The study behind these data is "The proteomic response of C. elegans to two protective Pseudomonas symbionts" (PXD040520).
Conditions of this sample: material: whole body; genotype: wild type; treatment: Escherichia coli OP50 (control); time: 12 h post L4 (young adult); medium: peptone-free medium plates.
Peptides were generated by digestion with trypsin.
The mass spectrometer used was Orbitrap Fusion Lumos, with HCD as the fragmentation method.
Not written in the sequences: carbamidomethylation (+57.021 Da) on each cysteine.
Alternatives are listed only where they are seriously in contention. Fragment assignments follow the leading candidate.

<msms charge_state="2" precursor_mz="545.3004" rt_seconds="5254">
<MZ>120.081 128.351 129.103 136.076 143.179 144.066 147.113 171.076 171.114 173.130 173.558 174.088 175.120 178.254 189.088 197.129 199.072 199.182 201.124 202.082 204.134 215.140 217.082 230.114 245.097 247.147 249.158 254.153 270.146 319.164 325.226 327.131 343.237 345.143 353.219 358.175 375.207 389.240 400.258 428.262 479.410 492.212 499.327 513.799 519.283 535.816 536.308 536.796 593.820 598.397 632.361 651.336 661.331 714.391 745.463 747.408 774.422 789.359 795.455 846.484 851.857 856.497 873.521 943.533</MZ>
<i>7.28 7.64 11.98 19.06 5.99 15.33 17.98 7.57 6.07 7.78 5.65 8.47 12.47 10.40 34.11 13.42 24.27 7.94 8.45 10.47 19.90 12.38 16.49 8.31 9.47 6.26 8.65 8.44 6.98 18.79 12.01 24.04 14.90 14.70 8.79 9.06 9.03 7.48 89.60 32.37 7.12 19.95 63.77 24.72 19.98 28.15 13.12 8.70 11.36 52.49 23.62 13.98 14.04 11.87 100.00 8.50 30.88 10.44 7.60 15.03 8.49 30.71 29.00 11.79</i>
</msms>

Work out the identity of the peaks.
[(147.113, "y1+ +K"), (343.237, "y3+ +PV"), (400.258, "y4+ +G"), (499.327, "y5+ +V"), (598.397, "y6+ +V"), (745.463, "y7+ +F"), (873.521, "y8+ +Q"), (217.082, "b2+ +DT"), (345.143, "b3+ +Q"), (492.212, "b4+ +F"), (129.103, "y1-H2O+"), (325.226, "y3-H2O+"), (856.497, "y8-NH3+"), (199.072, "b2-H2O+"), (327.131, "b3-H2O+"), (189.088, "a2+"), (536.796, "parent-NH3++"), (197.129, "int PV"), (230.114, "int TQ"), (247.147, "int FV"), (254.153, "int VGP"), (353.219, "int VVGP"), (375.207, "int QFV"), (120.081, "imm(F)")]

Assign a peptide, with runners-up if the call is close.
DTQFVVGPVK (prob. 99%)

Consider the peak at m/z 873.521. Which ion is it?
m/z 873.521 is y8+: the last 8 residues (QFVVGPVK), charge 1+.